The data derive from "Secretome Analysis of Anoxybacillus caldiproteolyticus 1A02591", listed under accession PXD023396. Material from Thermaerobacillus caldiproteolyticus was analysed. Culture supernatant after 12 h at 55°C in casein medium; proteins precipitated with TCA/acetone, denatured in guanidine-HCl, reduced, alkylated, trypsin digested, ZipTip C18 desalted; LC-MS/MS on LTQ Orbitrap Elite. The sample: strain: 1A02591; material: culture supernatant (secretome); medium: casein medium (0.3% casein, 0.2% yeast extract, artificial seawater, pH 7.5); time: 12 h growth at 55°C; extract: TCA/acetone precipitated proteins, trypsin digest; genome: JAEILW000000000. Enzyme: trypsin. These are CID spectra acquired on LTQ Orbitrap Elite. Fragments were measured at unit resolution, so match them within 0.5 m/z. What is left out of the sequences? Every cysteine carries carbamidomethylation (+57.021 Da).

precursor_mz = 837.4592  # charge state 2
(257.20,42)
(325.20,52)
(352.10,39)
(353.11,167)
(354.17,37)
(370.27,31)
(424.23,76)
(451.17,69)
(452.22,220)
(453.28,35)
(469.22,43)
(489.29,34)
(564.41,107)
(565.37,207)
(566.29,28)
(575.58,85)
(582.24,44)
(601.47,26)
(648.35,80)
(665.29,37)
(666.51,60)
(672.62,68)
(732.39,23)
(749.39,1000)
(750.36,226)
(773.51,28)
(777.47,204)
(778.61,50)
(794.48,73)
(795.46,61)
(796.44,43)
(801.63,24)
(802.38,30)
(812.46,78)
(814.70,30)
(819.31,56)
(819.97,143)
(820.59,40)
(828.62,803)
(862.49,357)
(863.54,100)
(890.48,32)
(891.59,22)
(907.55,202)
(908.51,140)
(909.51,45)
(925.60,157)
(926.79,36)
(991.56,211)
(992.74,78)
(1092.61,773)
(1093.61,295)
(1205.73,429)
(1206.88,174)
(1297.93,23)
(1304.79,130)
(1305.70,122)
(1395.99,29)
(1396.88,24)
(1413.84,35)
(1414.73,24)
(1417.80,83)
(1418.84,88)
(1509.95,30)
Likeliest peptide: QQIVITEIPYEVNK (0.99)
Calculated mass: 1672.9036 Da | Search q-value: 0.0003 | Source protein: DNA topoisomerase 4 subunit A (parC, A0A7V9Z8B1) | Location: 253-266
Labelled peaks: y4 = 489.29, y6 = 749.39, y7 = 862.49, y8 = 991.56, y9 = 1092.61, y10 = 1205.73, y11 = 1304.79, y12 = 1417.80, y13++ = 773.51, b2 = 257.20, b3 = 370.27, b4 = 469.22, b7 = 812.46, b8 = 925.60, b12 = 1413.84, y6-NH3 = 732.39, b3-H2O = 352.10, b3-NH3 = 353.11, b4-H2O = 451.17, b4-NH3 = 452.22, b5-H2O = 564.41, b5-NH3 = 565.37, b6-NH3 = 666.51, b7-H2O = 794.48, b8-H2O = 907.55, b13-H2O = 1509.95, prec-H2O++ = 828.62, b3-NH3 13C = 354.17, b4-NH3 13C = 453.28, b5-NH3 13C = 566.29, y6 13C = 750.36, y7 13C = 863.54, b8 13C = 926.79, y8 13C = 992.74, y9 13C = 1093.61, y10 13C = 1206.88, y11 13C = 1305.70, b12 13C = 1414.73, y12 13C = 1418.84